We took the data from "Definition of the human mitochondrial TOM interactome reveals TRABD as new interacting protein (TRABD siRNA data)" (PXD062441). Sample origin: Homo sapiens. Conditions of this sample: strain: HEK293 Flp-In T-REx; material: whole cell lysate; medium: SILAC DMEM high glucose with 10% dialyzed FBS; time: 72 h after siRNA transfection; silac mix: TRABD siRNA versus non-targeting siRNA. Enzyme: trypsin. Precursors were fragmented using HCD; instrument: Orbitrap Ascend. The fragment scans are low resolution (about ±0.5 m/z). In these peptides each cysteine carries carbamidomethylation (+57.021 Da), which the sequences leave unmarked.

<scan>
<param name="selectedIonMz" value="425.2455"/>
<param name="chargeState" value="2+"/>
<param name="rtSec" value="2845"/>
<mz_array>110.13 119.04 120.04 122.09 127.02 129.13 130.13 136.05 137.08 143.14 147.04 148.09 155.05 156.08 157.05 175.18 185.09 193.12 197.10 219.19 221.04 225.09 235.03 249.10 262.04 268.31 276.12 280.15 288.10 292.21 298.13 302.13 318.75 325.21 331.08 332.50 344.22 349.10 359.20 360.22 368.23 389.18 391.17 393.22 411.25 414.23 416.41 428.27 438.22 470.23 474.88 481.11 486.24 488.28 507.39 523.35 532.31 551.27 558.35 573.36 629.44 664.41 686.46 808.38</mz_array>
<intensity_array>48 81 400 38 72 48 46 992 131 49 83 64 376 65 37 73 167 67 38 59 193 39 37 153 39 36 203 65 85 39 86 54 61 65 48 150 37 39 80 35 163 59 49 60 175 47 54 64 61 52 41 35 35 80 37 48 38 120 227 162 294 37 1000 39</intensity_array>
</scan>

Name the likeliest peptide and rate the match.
{"YGAFLLR[Label:13C(6)15N(4)]": 0.99}

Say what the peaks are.
120.04,imm(F)
185.09,y1
193.12,a2
221.04,b2
292.21,b3
298.13,y2
393.22,y3-H2O
411.25,y3
558.35,y4
629.44,y5
686.46,y6

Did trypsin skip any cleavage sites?
Zero.

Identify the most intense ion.
The signal at m/z 686.46 corresponds to y6, namely the last 6 residues (GAFLLR), charge 1+.